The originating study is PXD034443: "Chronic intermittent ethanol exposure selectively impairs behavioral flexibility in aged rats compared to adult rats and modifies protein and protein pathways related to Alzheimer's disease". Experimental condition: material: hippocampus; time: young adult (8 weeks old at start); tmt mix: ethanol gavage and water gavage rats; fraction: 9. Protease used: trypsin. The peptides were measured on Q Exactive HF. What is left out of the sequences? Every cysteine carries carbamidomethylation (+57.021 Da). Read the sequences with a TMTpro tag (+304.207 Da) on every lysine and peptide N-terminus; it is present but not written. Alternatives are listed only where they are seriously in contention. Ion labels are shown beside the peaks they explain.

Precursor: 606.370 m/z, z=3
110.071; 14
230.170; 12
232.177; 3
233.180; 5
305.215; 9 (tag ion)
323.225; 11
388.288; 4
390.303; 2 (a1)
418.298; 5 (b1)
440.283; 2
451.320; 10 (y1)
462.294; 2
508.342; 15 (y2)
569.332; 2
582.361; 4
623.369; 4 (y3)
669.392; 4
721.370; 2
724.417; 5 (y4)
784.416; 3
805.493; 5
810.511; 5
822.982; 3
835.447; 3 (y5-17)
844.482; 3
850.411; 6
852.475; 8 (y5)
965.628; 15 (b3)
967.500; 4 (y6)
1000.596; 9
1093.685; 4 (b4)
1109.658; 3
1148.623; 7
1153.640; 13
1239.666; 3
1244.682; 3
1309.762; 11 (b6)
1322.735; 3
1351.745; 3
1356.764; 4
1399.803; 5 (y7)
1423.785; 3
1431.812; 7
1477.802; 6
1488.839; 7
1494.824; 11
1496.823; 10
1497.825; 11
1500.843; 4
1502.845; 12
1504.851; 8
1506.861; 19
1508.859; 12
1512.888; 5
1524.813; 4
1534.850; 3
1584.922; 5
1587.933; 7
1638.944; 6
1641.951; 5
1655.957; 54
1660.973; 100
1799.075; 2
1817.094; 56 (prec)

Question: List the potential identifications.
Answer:
- LKDQTDGK	99%

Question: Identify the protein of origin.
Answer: Monofunctional C1-tetrahydrofolate synthase, mitochondrial (Mthfd1l, B2GUZ3), residues 405 to 412.

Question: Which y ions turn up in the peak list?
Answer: y1, y2, y3, y4, y5, y6 and y7.

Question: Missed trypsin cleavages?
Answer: After K2; 1 in total.